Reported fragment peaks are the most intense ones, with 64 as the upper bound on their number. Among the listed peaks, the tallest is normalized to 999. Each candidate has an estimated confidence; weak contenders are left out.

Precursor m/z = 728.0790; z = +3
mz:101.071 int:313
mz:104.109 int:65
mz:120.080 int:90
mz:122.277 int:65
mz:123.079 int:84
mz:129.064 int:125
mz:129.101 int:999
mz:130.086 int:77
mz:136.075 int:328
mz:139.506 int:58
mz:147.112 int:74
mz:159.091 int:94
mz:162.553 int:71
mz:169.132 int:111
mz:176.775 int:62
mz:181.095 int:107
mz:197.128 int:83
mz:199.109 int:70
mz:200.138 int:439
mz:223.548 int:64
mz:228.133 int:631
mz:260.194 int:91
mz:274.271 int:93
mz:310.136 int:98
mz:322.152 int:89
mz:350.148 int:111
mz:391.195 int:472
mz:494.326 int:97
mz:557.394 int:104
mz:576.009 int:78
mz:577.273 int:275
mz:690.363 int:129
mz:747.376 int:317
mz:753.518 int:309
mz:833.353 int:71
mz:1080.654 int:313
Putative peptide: [Carbamidomethyl]-VAYWLGVGAQPTEPVLAILK - likely, 75%
Annotated peaks: 101.071: immonium Q, 129.064: GA internal, 129.101: a1, 130.086: y1-NH3, 136.075: immonium Y, 147.112: y1, 159.091: immonium W, 169.132: PV-CO internal, 197.128: PV internal, 200.138: a2, 228.133: b2, 260.194: y2, 322.152: YW-CO internal, 350.148: YW internal, 391.195: b3, 557.394: y5, 577.273: b4, 690.363: b5, 747.376: b6, 753.518: y7, 1080.654: y10

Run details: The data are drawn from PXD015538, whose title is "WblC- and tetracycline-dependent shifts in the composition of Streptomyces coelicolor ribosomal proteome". Species of origin: Streptomyces coelicolor A3(2). The study tests whether the antibiotic-responsive transcription factor WblC (WhiB7) changes the protein composition of ribosomes during tetracycline stress in Streptomyces coelicolor. 70S ribosome fractions from untreated wild type, tetracycline-treated wild type and tetracycline-treated ΔwblC cells were compared by label-free quantitative proteomics. Recorded for this sample: strain: A3(2); material: 70S ribosome fraction; genotype: wblC deletion mutant; treatment: tetracycline; dose: 0.25 µg/ml; time: 2 h. The digestion used trypsin. Acquisition details: instrument Q Exactive, fragmentation HCD.